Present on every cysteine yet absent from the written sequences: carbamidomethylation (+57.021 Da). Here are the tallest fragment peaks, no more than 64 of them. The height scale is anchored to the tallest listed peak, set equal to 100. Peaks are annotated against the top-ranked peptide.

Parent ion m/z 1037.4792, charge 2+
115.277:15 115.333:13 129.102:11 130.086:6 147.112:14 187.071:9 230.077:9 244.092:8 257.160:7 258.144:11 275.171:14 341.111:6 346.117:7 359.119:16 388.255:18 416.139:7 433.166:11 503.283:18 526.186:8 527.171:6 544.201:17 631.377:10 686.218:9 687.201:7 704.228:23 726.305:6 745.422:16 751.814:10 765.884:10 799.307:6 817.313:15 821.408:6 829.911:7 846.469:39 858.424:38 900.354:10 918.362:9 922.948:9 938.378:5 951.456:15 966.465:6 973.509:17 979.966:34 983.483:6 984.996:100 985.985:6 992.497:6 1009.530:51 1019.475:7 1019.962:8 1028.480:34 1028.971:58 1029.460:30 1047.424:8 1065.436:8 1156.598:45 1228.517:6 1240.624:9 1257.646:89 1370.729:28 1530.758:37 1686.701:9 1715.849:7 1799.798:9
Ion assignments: 147.112 y1 +K | 275.171 y2 +Q | 388.255 y3 +L | 503.283 y4 +D | 631.377 y5 +K | 745.422 y6 +N | 846.469 y7 +T | 1009.530 y8 +Y | 1156.598 y9 +F | 1257.646 y10 +T | 1370.729 y11 +L | 1530.758 y12 +C | 765.884 y12(2+) | 829.911 y13(2+) +Q | 1715.849 y14 +G | 858.424 y14(2+) | 922.948 y15(2+) +E | 951.456 y16(2+) +G | 979.966 y17(2+) +G | 230.077 b3 +DGG | 359.119 b4 +E | 416.139 b5 +G | 544.201 b6 +Q | 704.228 b7 +C | 817.313 b8 +L | 918.362 b9 +T | 1065.436 b10 +F | 1686.701 b15 | 1799.798 b16 +L | 129.102 y1-H2O | 130.086 y1-NH3 | 257.160 y2-H2O | 258.144 y2-NH3 | 992.497 y8-NH3 | 1240.624 y10-NH3 | 341.111 b4-H2O | 526.186 b6-H2O | 527.171 b6-NH3 | 686.218 b7-H2O | 687.201 b7-NH3 | 799.307 b8-H2O | 900.354 b9-H2O | 1047.424 b10-H2O | 1028.480 precursor-H2O(2+) | 1028.971 precursor-NH3(2+) | 187.071 internal GE | 244.092 internal GGE | 346.117 internal GQC
Proposed peptide: DGGEGQCLTFYTNKDLQK [about even, 50%]; alternatively DGGEGQCITFYTNKDLQK [about even, 50%]
Leucine and isoleucine cannot be told apart here.

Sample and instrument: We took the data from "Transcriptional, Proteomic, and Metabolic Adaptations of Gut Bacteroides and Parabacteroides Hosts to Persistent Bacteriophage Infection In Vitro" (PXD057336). Proteolytic enzyme: trypsin. Instrument and fragmentation method: Orbitrap Exploris 480, HCD.